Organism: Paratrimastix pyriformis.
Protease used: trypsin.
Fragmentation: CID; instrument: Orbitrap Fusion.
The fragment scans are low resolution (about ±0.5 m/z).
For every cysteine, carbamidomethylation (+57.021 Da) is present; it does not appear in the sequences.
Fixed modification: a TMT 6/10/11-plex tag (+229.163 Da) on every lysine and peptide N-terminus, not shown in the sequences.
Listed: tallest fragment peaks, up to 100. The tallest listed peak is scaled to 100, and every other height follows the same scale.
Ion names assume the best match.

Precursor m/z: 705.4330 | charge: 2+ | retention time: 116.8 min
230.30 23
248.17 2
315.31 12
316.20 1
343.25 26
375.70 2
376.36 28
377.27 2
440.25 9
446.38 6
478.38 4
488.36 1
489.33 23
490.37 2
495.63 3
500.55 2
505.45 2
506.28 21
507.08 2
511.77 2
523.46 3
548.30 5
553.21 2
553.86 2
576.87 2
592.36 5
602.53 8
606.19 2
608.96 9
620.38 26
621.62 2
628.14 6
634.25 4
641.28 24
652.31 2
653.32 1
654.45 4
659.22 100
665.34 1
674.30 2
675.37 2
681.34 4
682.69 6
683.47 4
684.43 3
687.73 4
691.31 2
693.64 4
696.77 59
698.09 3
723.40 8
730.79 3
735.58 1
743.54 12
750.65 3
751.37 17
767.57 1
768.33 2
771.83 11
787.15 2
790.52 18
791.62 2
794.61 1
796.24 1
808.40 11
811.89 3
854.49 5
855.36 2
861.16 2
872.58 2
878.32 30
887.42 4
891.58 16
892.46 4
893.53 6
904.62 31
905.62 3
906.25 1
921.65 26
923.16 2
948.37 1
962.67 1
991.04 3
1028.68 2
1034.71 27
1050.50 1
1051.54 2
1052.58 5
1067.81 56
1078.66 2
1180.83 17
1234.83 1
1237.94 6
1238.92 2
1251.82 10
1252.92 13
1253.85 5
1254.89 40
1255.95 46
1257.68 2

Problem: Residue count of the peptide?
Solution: It contains 8 residues.

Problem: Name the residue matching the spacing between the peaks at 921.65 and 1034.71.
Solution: The gap amounts to 113.06; the matching residue is leucine or isoleucine (L/I) at residue mass 113.08.

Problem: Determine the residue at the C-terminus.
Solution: Lysine, written K.

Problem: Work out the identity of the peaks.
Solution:
315.31 → a1
343.25 → b1
376.36 → y1
377.27 → y1+i
478.38 → a2
489.33 → y2
490.37 → y2+i
506.28 → b2
592.36 → a3
602.53 → y3
620.38 → b3
659.22 → y4
696.77 → prec-H2O(2+)
723.40 → a4
751.37 → b4
790.52 → y5
791.62 → y5+i
808.40 → b5
893.53 → a6
904.62 → y6
905.62 → y6+i
921.65 → b6
1034.71 → b7
1067.81 → y7

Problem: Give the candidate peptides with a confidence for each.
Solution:
1. LYNMGLLK [99%]

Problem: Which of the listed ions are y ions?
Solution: y1, y2, y3, y4, y5, y6 and y7.

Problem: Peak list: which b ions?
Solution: b1, b2, b3, b4, b5, b6 and b7.

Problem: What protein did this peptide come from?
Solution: U3 small nucleolar ribonucleoprotein IMP3 (PAPYR_6780, A0ABQ8UEH6), residues 82 to 89.

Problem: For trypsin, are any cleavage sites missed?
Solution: Zero.